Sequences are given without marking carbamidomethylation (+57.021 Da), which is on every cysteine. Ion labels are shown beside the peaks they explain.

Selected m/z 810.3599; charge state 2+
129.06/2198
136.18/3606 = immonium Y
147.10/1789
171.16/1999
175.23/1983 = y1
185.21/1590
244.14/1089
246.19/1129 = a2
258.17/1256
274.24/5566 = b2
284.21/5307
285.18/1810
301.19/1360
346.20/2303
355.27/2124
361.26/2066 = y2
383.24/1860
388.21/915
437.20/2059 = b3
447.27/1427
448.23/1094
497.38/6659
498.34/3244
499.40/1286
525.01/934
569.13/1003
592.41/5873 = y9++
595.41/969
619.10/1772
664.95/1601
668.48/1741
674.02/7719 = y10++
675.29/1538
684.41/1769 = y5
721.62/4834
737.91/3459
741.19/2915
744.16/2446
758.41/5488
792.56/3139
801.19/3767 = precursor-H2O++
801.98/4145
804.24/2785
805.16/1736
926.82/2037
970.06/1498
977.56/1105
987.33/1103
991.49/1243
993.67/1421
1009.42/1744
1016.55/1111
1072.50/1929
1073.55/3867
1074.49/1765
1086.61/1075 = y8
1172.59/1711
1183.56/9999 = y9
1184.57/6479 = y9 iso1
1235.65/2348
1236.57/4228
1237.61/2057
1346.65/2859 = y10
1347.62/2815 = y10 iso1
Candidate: ICYPCLEGHEWR
Match probability: 0.99
Elemental formula: C71H102N20O20S2
Calculated mass: 1618.7021 Da
Error: +2.0 ppm
Cleavages seen: 6 of 11
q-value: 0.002
Neutral mass: 1618.705 Da

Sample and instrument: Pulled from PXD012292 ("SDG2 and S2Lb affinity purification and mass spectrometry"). Sampled organism(s): Arabidopsis thaliana. Recorded for this sample: material: seedlings; time: 10 days old. Digestion: trypsin. Acquired on Orbitrap Fusion. The fragment scans are low resolution (about ±0.5 m/z).